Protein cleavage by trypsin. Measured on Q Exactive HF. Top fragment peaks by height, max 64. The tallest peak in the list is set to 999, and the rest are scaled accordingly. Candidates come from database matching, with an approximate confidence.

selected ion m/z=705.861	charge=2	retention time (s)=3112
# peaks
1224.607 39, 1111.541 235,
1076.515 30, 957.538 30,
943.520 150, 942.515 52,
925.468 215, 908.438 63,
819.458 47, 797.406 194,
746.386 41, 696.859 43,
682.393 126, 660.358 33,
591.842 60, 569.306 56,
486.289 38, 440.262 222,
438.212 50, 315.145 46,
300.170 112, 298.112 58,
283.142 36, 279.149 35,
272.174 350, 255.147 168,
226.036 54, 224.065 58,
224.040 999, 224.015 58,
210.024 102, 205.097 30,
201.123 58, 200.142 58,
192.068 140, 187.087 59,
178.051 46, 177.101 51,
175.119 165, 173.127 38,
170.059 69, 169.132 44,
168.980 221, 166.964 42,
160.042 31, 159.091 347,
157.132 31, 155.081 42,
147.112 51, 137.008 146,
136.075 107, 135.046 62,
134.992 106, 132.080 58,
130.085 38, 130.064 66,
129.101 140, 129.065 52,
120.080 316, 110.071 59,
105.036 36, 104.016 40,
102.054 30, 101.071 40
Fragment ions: y1 = 175.12; y2 = 272.17; y4 = 440.26; y5 = 569.31; y6 = 682.39; y7 = 797.41; y8 = 925.47; y9 = 1111.54; b2 = 300.17; y2-NH3 = 255.15; y8-NH3 = 908.44; parent-H2O 2+ = 696.86; immonium Q = 101.07; immonium E = 102.05; immonium W = 159.09
Sequences that fit:
1) WLWQDIEPAPR | 99%
Modified residues: none; Elemental formula: C67H95N17O17; Intensity explained: 36%; Backbone bonds with an ion: 8 of 10; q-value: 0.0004; Observed mass: 1409.707 Da; Order not shown by the fragments: W1-L2, P8-A9